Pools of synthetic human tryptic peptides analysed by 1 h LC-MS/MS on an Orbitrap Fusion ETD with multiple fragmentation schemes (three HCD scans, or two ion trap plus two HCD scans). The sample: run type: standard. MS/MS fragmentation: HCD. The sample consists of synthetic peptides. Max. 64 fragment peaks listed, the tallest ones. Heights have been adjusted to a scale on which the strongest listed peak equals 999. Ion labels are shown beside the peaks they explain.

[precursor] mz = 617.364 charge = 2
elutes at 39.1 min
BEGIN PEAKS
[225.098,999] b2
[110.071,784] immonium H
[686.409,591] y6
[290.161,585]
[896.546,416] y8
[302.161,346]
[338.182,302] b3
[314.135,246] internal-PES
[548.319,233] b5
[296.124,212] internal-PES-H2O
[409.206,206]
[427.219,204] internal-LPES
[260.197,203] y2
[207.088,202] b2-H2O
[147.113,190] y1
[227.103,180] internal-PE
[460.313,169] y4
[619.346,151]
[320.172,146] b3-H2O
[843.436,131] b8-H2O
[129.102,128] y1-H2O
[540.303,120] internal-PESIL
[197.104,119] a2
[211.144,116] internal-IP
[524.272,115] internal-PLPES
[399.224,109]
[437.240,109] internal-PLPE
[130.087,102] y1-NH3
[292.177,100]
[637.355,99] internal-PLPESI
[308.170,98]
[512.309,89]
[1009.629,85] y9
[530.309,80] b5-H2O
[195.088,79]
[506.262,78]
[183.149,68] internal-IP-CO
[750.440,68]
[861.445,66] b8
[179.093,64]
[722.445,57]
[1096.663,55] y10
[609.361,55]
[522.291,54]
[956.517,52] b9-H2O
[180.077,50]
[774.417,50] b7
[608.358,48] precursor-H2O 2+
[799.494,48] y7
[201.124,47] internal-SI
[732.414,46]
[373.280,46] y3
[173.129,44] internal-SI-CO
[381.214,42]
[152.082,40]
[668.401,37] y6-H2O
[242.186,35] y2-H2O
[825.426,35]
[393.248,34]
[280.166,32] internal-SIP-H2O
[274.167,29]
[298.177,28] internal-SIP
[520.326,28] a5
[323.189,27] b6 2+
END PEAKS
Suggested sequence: HSIPLPESILK
Confidence in the match: high, 99%
Modified residues: none; Monoisotopic mass: 1232.7129 Da; Explained intensity: 74%